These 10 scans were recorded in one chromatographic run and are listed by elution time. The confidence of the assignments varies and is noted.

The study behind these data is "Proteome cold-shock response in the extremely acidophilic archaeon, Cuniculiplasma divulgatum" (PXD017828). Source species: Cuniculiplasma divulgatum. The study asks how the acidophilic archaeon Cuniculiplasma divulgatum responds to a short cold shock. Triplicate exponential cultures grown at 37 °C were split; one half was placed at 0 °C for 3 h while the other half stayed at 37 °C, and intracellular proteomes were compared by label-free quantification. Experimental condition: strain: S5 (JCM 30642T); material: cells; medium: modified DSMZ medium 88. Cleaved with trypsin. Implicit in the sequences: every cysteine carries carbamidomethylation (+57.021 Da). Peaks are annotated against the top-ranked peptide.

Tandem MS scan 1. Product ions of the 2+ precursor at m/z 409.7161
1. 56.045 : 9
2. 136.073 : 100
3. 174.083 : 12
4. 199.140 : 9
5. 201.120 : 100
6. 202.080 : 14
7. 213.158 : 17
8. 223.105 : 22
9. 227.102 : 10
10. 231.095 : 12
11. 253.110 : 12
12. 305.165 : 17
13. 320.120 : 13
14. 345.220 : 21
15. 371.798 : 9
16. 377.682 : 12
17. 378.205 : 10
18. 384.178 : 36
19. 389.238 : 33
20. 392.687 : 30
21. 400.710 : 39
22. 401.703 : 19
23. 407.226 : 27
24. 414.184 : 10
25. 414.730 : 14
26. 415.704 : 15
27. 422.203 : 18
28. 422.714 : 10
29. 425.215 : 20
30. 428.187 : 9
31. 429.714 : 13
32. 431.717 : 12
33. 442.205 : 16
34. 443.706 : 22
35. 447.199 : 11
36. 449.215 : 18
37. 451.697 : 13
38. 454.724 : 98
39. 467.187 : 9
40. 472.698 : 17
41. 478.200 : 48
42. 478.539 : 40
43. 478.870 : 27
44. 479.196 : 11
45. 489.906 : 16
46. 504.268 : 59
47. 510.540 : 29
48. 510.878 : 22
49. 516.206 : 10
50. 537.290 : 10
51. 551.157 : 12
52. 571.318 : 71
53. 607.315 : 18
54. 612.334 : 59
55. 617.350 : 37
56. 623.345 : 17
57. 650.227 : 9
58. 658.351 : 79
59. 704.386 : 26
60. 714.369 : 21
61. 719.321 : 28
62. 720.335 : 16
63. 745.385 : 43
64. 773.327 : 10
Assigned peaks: 389.238 -> y3+ | 504.268 -> y4+ | 617.350 -> y5+ | 704.386 -> y6+ | 202.080 -> b2+ | 400.710 -> prec-H2O++
Likeliest peptide: NSLDIEK 0.90

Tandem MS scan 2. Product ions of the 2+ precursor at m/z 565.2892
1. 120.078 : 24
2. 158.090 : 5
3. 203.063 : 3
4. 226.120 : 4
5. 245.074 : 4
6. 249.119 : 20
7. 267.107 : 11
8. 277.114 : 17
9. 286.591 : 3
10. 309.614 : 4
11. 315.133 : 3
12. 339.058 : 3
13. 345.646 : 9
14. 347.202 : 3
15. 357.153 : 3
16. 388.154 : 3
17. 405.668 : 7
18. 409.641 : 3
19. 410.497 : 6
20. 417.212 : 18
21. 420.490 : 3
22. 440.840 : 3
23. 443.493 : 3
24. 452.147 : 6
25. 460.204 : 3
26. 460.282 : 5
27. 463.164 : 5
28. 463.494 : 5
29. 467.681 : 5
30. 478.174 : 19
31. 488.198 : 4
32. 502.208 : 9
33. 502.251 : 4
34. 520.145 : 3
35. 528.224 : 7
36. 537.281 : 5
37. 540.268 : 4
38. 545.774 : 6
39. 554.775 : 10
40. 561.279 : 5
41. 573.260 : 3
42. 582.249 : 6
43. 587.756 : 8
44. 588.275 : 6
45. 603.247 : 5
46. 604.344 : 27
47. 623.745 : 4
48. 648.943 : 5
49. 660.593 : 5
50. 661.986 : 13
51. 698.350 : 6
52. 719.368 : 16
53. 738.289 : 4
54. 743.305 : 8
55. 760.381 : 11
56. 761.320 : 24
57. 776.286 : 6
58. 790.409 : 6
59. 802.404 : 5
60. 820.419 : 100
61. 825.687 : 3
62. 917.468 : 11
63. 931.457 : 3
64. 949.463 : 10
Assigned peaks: 561.279 -> y5+ | 203.063 -> b2+ | 698.350 -> b6+
Likeliest peptide: SDRIPELGDK 0.90

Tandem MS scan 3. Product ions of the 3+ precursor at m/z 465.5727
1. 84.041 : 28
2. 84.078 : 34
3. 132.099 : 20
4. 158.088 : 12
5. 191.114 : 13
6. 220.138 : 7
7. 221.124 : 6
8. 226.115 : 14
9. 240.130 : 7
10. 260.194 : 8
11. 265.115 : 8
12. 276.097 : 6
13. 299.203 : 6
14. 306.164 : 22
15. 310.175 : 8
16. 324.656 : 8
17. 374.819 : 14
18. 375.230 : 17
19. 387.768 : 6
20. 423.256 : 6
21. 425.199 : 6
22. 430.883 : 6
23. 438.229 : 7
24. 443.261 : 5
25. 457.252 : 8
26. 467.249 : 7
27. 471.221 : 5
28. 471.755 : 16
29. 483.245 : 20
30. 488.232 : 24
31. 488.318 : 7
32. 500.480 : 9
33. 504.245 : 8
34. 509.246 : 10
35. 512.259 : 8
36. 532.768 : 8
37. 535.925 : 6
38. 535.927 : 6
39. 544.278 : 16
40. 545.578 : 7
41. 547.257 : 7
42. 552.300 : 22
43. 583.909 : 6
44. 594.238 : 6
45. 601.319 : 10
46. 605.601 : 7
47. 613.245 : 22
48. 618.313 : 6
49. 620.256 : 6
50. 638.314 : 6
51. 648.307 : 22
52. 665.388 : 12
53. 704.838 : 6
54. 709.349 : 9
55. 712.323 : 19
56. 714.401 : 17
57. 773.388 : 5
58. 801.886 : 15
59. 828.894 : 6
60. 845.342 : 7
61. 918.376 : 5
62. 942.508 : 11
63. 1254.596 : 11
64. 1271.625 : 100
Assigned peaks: 260.194 -> y2+ | 423.256 -> y3+ | 552.300 -> y4+ | 665.388 -> y5+ | 613.245 -> b5-H2O+ | 712.323 -> b6-H2O+
Likeliest peptide: EEEKDVLEYIK 0.90

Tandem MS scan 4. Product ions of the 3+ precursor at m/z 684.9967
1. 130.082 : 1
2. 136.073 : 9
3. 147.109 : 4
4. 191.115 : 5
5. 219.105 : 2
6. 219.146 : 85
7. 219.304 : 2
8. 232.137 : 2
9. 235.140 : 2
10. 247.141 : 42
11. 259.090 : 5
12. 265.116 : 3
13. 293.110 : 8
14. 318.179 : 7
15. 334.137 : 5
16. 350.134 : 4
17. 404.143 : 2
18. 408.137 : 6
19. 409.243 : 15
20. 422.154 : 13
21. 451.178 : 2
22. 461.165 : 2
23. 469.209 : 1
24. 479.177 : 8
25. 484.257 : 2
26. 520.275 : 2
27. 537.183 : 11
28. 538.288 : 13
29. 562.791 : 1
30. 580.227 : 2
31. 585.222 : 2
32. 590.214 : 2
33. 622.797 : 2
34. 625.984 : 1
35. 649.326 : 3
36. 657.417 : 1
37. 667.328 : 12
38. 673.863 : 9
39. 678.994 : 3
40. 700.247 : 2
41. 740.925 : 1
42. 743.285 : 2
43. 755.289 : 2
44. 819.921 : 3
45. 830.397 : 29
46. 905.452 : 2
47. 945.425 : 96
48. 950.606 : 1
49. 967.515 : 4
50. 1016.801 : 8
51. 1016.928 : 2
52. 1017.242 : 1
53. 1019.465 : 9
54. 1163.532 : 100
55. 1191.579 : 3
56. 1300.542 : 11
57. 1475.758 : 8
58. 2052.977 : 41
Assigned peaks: 232.137 -> y2+ | 673.863 -> y12++ | 1475.758 -> y13+ | 819.921 -> y14++ | 905.452 -> y16++ | 678.994 -> prec-H2O+++ | 2052.977 -> prec+
Likeliest peptide: ENGNYESGVNYILRPDGR 0.90

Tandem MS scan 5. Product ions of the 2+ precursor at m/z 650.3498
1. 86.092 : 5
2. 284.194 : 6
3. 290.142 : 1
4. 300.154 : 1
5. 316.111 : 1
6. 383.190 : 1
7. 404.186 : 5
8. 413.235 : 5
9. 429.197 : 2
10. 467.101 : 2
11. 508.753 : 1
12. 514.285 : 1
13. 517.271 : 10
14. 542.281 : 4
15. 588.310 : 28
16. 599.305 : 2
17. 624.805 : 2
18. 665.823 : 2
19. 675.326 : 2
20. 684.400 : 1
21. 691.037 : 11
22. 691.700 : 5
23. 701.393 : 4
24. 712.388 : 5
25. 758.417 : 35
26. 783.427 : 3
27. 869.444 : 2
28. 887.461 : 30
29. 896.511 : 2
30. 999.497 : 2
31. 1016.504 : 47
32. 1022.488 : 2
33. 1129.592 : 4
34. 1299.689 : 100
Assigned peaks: 290.142 -> y2+ | 404.186 -> y3+ | 517.271 -> y4+ | 588.310 -> y5+ | 701.393 -> y6+ | 758.417 -> y7+ | 887.461 -> y8+ | 1016.504 -> y9+ | 508.753 -> y9++ | 1129.592 -> y10+ | 284.194 -> b3+ | 413.235 -> b4+ | 542.281 -> b5+ | 599.305 -> b6+ | 712.388 -> b7+ | 783.427 -> b8+ | 896.511 -> b9+ | 869.444 -> y8-H2O+ | 514.285 -> a5+ | 1299.689 -> prec+ | 300.154 -> int(EGI) | 429.197 -> int(IEEG)
Likeliest peptide: GLIEEGIALNDR 0.99

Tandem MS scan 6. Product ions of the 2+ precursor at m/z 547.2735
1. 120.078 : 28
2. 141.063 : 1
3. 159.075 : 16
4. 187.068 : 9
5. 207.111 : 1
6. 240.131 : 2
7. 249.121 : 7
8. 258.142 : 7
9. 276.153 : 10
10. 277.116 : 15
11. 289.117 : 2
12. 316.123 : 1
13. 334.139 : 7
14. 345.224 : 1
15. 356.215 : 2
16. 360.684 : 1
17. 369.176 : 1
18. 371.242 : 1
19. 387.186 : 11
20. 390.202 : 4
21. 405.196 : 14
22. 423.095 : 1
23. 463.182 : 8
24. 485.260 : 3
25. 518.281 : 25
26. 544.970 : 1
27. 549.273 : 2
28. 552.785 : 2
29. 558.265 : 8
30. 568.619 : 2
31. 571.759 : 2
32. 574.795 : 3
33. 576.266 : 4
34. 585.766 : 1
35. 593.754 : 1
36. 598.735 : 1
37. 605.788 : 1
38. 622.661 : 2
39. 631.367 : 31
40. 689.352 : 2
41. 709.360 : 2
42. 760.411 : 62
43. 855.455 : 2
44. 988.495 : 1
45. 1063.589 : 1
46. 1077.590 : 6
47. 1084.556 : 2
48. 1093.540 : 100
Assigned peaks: 276.153 -> y2+ | 405.196 -> y3+ | 518.281 -> y4+ | 631.367 -> y5+ | 760.411 -> y6+ | 187.068 -> b2+ | 334.139 -> b3+ | 463.182 -> b4+ | 576.266 -> b5+ | 689.352 -> b6+ | 258.142 -> y2-H2O+ | 387.186 -> y3-H2O+ | 316.123 -> b3-H2O+ | 558.265 -> b5-H2O+ | 159.075 -> a2+ | 1093.540 -> prec+ | 249.121 -> int(FE-CO) | 277.116 -> int(FE) | 356.215 -> int(EII) | 390.202 -> int(FEI) | 485.260 -> int(EIIE) | 120.078 -> F immonium
Likeliest peptide: DAFEIIEEK 0.99

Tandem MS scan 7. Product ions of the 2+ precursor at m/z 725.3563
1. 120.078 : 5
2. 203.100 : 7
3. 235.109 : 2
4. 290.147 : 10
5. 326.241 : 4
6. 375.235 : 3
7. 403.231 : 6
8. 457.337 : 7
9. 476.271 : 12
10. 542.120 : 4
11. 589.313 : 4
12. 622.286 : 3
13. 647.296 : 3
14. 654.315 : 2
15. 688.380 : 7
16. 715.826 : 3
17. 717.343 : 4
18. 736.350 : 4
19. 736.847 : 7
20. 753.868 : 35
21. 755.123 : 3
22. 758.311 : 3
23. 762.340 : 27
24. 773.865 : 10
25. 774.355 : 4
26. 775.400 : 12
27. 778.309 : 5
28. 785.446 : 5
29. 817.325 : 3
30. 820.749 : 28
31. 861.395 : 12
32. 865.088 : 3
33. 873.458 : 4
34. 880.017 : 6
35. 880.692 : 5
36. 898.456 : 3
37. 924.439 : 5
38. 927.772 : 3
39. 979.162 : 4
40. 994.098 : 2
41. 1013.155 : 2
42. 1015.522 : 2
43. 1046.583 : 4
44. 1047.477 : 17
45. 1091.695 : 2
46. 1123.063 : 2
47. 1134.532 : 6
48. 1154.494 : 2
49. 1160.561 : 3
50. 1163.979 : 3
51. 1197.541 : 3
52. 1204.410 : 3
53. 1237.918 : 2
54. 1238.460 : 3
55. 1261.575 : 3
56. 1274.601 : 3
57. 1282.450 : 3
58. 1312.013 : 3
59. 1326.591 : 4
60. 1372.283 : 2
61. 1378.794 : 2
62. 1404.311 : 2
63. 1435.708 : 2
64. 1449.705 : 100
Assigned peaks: 861.395 -> y8+ | 1047.477 -> y9+ | 1160.561 -> y10+ | 654.315 -> y11++ | 290.147 -> b3+ | 403.231 -> b4+ | 589.313 -> b5+ | 688.380 -> b6+ | 1449.705 -> prec+
Likeliest peptide: AAFIWVGENGEEK 0.90

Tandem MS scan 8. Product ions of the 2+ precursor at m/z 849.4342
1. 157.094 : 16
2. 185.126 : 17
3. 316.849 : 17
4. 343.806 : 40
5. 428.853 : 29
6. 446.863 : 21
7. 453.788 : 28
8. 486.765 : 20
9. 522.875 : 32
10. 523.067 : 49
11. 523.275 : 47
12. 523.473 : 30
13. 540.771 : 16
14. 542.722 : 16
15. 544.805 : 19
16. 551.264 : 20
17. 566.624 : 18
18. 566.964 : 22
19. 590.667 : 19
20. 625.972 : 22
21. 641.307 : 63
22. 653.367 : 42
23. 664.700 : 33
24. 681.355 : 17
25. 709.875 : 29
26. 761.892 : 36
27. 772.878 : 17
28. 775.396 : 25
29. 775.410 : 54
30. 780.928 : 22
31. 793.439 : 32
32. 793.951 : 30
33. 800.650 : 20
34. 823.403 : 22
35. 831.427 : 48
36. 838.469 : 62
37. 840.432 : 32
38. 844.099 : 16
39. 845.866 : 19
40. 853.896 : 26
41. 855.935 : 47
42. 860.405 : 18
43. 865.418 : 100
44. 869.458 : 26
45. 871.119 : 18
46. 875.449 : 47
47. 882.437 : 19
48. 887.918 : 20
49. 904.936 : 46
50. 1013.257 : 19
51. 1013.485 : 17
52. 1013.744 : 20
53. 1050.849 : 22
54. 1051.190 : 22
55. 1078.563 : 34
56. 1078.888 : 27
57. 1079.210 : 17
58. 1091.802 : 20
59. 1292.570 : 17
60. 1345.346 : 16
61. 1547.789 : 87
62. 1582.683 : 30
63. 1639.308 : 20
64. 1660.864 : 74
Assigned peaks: 838.469 -> y7+ | 860.405 -> b7+ | 840.432 -> prec-H2O++
Likeliest peptide: EYTPQQISSYILQK 0.60; else something unlisted 0.40

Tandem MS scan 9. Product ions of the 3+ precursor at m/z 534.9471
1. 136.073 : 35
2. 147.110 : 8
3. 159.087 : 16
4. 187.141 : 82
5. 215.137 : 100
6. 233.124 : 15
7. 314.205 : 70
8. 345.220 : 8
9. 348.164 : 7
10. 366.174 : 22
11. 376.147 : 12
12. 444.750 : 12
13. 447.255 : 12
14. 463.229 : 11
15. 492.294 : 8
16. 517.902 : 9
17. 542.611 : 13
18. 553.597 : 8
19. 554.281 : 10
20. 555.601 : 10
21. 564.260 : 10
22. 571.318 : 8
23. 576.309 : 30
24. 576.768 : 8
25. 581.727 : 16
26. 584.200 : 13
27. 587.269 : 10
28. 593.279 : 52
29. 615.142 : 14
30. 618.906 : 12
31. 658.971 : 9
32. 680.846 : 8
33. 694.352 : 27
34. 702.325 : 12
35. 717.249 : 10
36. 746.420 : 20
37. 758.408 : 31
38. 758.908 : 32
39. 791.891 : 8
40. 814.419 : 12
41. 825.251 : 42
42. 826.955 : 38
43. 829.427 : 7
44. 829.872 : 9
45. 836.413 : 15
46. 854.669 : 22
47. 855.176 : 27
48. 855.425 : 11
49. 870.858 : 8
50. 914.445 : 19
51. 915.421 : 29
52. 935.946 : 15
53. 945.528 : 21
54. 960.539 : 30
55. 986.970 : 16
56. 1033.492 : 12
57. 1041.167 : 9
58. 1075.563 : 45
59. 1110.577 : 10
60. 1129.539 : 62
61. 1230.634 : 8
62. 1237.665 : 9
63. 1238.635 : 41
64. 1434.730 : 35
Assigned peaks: 345.220 -> y3+ | 492.294 -> y4+ | 694.352 -> y6+ | 914.445 -> y8+ | 1237.665 -> y11+ | 366.174 -> b3+ | 463.229 -> b4+ | 576.309 -> b5+ | 746.420 -> b7+ | 348.164 -> b3-H2O+ | 136.073 -> Y immonium
Likeliest peptide: HIDPILGYSDFIGR 0.90

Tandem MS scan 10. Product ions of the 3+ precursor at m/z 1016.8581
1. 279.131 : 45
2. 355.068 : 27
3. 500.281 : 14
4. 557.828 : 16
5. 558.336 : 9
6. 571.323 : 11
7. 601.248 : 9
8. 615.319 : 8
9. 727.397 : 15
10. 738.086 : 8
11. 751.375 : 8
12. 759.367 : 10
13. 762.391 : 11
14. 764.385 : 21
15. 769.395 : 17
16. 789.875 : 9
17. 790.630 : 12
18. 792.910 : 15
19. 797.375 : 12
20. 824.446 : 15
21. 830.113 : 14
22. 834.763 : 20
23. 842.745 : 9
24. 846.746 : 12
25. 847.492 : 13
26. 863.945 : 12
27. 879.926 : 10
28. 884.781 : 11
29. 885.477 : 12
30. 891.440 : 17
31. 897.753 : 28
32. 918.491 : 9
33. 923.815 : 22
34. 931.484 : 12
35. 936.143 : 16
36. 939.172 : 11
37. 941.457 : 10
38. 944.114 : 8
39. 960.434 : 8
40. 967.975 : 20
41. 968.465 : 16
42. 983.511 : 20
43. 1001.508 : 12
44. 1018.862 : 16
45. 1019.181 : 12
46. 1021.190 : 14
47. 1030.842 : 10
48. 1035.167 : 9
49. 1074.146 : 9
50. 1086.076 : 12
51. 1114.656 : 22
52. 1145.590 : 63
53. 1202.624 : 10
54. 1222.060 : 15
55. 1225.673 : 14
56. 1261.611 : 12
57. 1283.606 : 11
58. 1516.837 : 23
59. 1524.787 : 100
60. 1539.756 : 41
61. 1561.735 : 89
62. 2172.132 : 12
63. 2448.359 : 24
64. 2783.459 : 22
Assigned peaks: 847.492 -> y9+ | 1114.656 -> y12+ | 557.828 -> y12++ | 2448.359 -> y24+ | 601.248 -> b5+ | 797.375 -> b7+ | 967.975 -> b17++ | 1225.673 -> y13-NH3+ | 727.397 -> y15-H2O++
Likeliest peptide: EQDLDPVSTAVHWVTQQPGITSAIIGASK 0.60; else something unlisted 0.40